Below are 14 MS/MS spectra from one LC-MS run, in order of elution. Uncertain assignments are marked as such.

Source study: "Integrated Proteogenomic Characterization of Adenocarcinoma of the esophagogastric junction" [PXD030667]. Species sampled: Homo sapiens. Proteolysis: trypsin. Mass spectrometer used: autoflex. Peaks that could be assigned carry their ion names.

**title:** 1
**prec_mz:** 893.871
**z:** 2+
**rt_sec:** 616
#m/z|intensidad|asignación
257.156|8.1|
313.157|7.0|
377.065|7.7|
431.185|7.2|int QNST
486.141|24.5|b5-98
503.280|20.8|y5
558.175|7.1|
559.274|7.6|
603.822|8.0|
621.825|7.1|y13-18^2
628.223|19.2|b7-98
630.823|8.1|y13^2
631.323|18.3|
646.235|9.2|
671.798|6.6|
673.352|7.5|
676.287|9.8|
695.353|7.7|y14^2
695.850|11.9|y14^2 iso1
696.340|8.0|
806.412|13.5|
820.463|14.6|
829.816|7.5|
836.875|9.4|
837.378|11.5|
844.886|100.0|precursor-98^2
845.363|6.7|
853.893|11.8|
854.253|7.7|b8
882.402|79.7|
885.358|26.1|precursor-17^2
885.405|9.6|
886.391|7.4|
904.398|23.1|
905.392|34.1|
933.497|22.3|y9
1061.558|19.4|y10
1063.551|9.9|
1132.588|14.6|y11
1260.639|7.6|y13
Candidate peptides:
#1 S[Phospho]DDEGAAQNSTKPSATK [0.90]
Explained intensity: 47%; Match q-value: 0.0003; Measured neutral mass: 1785.727 Da; Peptide ends: one end was not made by the enzyme; Order not shown by the fragments: S1-D3, G5-A6, N9-K12, P13-K17

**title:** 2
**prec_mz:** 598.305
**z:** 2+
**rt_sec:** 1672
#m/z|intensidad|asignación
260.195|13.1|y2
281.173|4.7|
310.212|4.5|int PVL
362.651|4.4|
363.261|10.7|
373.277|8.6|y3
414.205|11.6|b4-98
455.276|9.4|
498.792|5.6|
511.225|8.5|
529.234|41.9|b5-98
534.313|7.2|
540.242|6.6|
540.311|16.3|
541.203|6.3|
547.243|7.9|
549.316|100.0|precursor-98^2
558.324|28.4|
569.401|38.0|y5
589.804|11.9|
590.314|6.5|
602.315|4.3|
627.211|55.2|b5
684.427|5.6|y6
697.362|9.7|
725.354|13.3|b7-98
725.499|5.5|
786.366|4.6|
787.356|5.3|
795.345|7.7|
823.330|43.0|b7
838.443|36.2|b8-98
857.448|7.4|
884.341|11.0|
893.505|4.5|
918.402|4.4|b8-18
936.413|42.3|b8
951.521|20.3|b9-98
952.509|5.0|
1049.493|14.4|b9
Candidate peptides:
#1 RTSS[Phospho]DPVLLK [0.40]
#2 RTS[Phospho]SDPVLLK [0.40]
#3 RT[Phospho]SSDPVLLK [0.15]
The doubt is over which residue is modified.
Measured neutral mass: 1194.595 Da

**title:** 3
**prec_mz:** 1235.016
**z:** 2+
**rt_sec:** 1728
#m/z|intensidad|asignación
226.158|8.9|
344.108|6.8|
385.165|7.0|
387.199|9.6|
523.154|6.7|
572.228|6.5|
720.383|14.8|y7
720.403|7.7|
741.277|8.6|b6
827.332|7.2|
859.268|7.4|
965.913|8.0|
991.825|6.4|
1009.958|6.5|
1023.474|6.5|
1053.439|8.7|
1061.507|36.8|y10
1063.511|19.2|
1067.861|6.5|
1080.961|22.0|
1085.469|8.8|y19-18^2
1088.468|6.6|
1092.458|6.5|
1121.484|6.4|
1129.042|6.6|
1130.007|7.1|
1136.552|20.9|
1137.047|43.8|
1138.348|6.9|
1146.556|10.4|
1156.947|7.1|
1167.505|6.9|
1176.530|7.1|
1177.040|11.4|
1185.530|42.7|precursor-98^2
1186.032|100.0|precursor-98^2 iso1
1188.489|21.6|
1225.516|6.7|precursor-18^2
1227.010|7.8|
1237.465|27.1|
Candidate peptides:
#1 LS[Phospho]GRSC[Carbamidomethyl]S[Phospho]EEKIPEDGSLNTTK selected as M+1 [0.30]
#2 LSGRS[Phospho]C[Carbamidomethyl]S[Phospho]EEKIPEDGSLNTTK selected as M+1 [0.25]
#3 LS[Phospho]GRS[Phospho]C[Carbamidomethyl]SEEKIPEDGSLNTTK selected as M+1 [0.05]
The doubt is over which residue is modified.
Measured neutral mass: 2468.017 Da (M+1 peak)

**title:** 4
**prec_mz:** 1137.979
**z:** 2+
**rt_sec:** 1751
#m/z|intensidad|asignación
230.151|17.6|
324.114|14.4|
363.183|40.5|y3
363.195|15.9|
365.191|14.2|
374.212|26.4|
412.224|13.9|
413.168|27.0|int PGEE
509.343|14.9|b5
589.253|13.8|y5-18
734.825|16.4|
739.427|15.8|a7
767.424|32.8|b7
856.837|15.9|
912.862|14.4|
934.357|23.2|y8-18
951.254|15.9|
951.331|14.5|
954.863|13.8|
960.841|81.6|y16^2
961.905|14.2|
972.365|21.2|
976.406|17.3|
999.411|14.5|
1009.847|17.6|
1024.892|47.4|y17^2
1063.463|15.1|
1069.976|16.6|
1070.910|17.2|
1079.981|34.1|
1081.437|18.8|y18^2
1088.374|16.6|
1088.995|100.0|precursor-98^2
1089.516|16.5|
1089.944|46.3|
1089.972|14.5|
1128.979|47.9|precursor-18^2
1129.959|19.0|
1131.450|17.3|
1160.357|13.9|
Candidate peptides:
#1 LLKPGEEPSEY[Phospho]TDEEDTKD [0.30]
#2 LLKPGEEPSEYT[Phospho]DEEDTKD [0.25]
#3 LLKPGEEPS[Phospho]EYTDEEDTKD [0.10]
The doubt is over which residue is modified.
Measured neutral mass: 2273.943 Da

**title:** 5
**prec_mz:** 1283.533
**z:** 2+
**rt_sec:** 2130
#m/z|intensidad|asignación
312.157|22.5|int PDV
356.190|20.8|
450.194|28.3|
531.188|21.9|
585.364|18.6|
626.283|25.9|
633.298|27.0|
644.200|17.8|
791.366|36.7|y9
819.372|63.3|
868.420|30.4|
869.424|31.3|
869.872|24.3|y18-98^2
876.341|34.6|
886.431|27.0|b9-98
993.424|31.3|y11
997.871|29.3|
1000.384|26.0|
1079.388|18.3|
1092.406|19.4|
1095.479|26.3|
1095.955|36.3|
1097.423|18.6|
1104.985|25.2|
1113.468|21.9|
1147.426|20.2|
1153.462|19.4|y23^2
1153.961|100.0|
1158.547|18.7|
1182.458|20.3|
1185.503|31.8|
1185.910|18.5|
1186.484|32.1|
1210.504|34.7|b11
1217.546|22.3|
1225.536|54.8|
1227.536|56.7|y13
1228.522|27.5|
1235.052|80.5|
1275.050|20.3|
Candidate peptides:
#1 FLPDVSASS[Phospho]PEEPHSDSEGAGSGAR [0.55]
#2 FLPDVSAS[Phospho]SPEEPHSDSEGAGSGAR [0.25]
The doubt is over which residue is modified.
Measured neutral mass: 2565.051 Da

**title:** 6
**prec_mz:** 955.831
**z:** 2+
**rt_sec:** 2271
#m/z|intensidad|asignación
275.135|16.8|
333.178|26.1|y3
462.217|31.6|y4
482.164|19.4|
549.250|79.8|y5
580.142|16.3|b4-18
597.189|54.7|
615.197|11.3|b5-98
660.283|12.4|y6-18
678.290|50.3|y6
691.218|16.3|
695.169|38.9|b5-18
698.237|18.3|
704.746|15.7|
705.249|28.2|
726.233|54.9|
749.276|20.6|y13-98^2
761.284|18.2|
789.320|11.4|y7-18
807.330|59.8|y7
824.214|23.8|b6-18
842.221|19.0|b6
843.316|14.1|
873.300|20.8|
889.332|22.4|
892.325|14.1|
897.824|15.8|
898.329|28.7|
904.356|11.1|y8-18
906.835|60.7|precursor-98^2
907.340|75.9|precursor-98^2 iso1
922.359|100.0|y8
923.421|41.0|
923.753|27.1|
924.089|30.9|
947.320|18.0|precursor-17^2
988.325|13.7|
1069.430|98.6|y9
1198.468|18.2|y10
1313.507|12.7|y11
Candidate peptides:
#1 EWS[Phospho]DDEFDEESEEGK [0.99]
Explained intensity: 63%; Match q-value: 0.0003; Measured neutral mass: 1909.647 Da; Peptide ends: one end was not made by the enzyme; Order not shown by the fragments: E1-D4, E13-K15

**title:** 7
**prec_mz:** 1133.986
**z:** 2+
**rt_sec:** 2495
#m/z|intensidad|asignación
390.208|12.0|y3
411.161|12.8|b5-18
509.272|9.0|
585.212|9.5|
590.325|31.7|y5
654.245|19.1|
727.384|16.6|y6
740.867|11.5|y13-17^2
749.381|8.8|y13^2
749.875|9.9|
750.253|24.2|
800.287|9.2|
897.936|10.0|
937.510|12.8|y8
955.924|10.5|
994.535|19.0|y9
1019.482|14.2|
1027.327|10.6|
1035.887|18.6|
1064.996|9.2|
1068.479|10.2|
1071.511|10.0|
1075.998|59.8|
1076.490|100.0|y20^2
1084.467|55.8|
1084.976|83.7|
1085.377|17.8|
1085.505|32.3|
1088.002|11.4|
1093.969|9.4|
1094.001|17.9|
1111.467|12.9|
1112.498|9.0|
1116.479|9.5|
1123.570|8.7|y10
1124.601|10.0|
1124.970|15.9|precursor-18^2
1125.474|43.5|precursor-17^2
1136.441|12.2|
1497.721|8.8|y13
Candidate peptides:
#1 N[Deamidated]GGQAS[Phospho]SSPNYEGPLHSLQSR [0.70]
#2 NGGQASSS[Phospho]PNYEGPLHSLQSR selected as M+1 [0.10]
Measured neutral mass: 2265.957 Da

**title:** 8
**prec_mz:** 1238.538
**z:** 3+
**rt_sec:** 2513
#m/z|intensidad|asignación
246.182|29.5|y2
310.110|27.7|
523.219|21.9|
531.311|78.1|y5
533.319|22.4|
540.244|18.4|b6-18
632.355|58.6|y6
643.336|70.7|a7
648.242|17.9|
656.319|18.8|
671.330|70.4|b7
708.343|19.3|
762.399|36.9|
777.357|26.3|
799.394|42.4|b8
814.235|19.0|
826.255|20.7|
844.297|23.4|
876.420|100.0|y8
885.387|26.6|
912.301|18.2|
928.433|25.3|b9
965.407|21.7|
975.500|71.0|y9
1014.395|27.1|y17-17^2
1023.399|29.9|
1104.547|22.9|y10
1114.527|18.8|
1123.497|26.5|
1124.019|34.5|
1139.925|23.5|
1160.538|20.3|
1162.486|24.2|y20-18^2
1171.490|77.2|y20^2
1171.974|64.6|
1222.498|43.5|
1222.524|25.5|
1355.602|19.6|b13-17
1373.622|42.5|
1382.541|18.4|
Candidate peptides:
#1 GEAVSNIQENTQTPTVQEES[Phospho]EEEEVDETGVEVK [0.80]
#2 GEAVSNIQENTQTPT[Phospho]VQEESEEEEVDETGVEVK [0.10]
The doubt is over which residue is modified.
Measured neutral mass: 3712.592 Da

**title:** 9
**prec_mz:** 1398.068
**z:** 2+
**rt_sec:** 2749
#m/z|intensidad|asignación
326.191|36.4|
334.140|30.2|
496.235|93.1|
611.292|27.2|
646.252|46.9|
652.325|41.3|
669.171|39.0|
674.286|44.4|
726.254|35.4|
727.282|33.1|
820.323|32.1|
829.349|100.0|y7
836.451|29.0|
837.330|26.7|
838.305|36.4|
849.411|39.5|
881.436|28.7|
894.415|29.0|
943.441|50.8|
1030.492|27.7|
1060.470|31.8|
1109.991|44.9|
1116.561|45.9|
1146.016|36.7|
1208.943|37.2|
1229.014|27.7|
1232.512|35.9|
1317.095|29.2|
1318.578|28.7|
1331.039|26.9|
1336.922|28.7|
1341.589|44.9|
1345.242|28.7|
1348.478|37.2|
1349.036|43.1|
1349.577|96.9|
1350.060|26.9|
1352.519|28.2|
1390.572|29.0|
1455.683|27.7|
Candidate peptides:
#1 NEGVAGSPC[Carbamidomethyl]GSLMEGT[Phospho]PQISSEESYK selected as M+1 [0.30]
#2 VESC[Carbamidomethyl]SVARLEC[Carbamidomethyl]SGAISAHC[Carbamidomethyl]S[Phospho]DYTR [0.05]
#3 NEGVAGSPC[Carbamidomethyl]GSLMEGTPQISSEES[Phospho]YK selected as M+1 [0.05]
Measured neutral mass: 2794.121 Da (M+1 peak)

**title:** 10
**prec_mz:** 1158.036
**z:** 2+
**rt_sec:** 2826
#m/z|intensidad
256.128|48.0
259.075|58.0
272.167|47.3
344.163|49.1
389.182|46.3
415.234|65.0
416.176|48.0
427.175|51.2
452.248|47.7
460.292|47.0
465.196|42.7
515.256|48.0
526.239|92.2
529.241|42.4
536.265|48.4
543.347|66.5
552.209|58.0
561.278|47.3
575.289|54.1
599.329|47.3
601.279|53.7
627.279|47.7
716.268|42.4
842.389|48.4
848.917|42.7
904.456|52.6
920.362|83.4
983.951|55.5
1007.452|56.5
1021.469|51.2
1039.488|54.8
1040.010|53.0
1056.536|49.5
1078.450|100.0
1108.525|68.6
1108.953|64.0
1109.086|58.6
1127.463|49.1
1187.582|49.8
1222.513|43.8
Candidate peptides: no confident match
Measured neutral mass: 2314.057 Da

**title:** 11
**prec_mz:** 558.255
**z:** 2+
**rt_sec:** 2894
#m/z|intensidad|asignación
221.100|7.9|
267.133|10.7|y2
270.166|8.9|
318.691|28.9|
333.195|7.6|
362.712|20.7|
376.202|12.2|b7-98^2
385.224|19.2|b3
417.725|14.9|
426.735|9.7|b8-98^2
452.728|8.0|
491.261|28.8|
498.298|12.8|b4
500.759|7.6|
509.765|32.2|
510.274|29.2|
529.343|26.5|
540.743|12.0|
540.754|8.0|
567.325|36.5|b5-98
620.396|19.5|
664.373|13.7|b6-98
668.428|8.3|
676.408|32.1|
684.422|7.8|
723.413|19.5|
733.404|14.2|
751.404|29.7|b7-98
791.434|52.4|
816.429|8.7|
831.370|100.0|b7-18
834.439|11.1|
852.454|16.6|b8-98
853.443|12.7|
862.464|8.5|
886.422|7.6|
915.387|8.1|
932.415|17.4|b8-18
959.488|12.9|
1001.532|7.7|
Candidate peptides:
#1 RIDIS[Phospho]PSTF [0.99]
Explained intensity: 37%; Measured neutral mass: 1114.495 Da; Peptide ends: one end was not made by the enzyme; Order not shown by the fragments: R1-D3, S5-S7, T8-F9

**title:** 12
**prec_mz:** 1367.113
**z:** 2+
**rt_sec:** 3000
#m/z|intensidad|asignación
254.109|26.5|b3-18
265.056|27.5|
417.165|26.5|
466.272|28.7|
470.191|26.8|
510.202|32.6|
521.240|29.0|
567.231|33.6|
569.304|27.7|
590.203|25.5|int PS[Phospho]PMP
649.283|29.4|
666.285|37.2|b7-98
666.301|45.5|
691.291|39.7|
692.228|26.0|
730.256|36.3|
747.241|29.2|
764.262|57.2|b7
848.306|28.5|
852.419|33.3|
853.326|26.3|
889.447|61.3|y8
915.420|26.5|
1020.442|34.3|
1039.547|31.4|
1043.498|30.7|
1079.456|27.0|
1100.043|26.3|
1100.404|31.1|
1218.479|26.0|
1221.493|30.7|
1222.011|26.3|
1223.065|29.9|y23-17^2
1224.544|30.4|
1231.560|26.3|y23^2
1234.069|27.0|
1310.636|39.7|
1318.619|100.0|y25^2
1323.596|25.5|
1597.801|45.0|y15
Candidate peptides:
#1 PSSPS[Phospho]PMPSSTPSPSLNLGNTEEAIR [0.40]
#2 PSS[Phospho]PSPMPSSTPSPSLNLGNTEEAIR [0.10]
#3 PS[Phospho]SPSPMPSSTPSPSLNLGNTEEAIR [0.05]
The doubt is over which residue is modified.
Measured neutral mass: 2732.211 Da

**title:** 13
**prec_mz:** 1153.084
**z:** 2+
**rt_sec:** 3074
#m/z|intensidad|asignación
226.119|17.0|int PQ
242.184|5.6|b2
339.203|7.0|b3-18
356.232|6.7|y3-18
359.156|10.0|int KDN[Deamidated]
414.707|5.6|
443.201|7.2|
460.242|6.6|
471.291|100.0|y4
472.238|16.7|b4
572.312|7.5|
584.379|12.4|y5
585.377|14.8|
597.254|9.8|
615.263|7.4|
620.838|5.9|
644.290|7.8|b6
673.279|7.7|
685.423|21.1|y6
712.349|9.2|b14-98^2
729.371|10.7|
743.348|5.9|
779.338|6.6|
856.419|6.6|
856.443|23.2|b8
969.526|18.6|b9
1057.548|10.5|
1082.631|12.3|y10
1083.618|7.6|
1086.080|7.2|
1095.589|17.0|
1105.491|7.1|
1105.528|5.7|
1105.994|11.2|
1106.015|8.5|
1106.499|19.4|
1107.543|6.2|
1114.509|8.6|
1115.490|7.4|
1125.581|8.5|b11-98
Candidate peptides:
#1 IKDN[Deamidated]GDLVLSS[Phospho]PSNVTLPQVK [0.90]
Explained intensity: 56%; Measured neutral mass: 2304.153 Da; Order not shown by the fragments: I1-K2, D3-N4, G5-D6, L7-V8, S10-S11, P12-V15, P18-K21

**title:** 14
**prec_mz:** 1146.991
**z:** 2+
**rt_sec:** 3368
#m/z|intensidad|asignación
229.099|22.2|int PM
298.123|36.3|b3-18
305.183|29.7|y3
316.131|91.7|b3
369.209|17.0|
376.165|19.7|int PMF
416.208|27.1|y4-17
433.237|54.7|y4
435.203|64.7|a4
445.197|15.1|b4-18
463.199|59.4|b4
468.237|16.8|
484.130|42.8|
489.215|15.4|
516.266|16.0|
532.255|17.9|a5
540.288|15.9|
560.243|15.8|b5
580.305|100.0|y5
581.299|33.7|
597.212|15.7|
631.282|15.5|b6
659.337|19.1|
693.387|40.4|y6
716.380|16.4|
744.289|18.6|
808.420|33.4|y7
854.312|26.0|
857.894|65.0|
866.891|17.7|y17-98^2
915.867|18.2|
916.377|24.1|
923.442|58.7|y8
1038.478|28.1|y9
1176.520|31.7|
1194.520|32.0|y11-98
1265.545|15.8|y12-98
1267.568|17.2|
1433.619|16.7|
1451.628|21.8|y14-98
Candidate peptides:
#1 SPMFPALGEAS[Phospho]SDDDLFQSAK [0.70]
#2 SPMFPALGEASS[Phospho]DDDLFQSAK [0.30]
The doubt is over which residue is modified.
Measured neutral mass: 2291.967 Da